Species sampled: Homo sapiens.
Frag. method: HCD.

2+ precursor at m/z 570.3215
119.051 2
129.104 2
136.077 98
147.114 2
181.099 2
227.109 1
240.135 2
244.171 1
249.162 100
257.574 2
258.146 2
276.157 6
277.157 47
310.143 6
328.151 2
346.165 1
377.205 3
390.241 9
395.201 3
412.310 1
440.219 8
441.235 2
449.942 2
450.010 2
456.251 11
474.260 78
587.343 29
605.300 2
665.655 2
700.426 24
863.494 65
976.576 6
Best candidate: YLYLLPTEK - 99%
PTMs: none
Formula: C56H86N10O15
Share of listed intensity explained: 96%
Protein match: Oncostatin-M-specific receptor subunit beta (OSMR, Q99650)
Location: 837-845
Protein's organism: Homo sapiens
Measured neutral mass: 1138.628 Da
Stretches of unproven order: none
What each peak is: y1-H2O at 129.104 | Y immonium at 136.077 | y1 at 147.114 | a2 at 249.162 | y2-H2O at 258.146 | y2 at 276.157 | b2 at 277.157 | internal-PTE-H2O at 310.143 | internal-PTE at 328.151 | y3 at 377.205 | internal-LYL at 390.241 | b3 at 440.219 | internal-LPTE at 441.235 | y4-H2O at 456.251 | y4 at 474.260 | y5 at 587.343 | y6 at 700.426 | y7 at 863.494 | y8 at 976.576